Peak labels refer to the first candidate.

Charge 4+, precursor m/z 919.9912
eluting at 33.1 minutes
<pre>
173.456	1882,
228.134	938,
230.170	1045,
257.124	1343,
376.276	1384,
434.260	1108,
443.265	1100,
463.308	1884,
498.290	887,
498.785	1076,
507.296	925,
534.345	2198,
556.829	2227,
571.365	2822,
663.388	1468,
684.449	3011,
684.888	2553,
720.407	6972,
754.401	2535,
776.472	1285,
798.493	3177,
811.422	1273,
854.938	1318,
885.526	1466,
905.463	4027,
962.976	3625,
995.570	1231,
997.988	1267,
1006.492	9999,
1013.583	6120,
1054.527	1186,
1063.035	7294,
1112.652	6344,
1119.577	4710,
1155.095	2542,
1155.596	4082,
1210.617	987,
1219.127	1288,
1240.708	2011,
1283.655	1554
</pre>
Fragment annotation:
228.134 int IN
230.170 cleaved tag
257.124 int QQ
376.276 y1+
463.308 y2+
534.345 y3+
571.365 b3+
663.388 y4+
684.449 b4+
754.401 y11++
776.472 y5+
798.493 b5+
811.422 y12++
854.938 y13++
885.526 b6+
905.463 y14++
962.976 y15++
995.570 b7-H2O+
997.988 y16-NH3++
1006.492 y16++
1013.583 b7+
1054.527 y17-NH3++
1063.035 y17++
1112.652 b8+
1119.577 y18++
1155.095 y19++
1155.596 y19++ isotope
1210.617 y20-NH3++
1219.127 y20++
1240.708 b9+
Putative peptide: (tmt)-ILDINSQVQQALLSDTSNPAYREDIEASK(tmt), 0.99
Mods: a TMT 6/10/11-plex tag on the N-terminus and a TMT 6/10/11-plex tag on K29
Molecular formula: C153[13C]8H264N40[15N]2O55
Monoisotopic mass: 3675.9361 Da
Matched intensity: 81%
Backbone bonds with an ion: 21 of 28
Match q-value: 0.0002
Protein's organism: Homo sapiens
Precursor neutral mass: 3675.936 Da

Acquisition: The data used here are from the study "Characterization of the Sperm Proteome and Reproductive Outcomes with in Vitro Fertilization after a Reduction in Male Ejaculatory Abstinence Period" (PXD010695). Sample: Homo sapiens. The sample: material: sperm from semen; clinical group: normal. The digesting enzyme was trypsin. MS/MS on Orbitrap Fusion, fragmentation by HCD.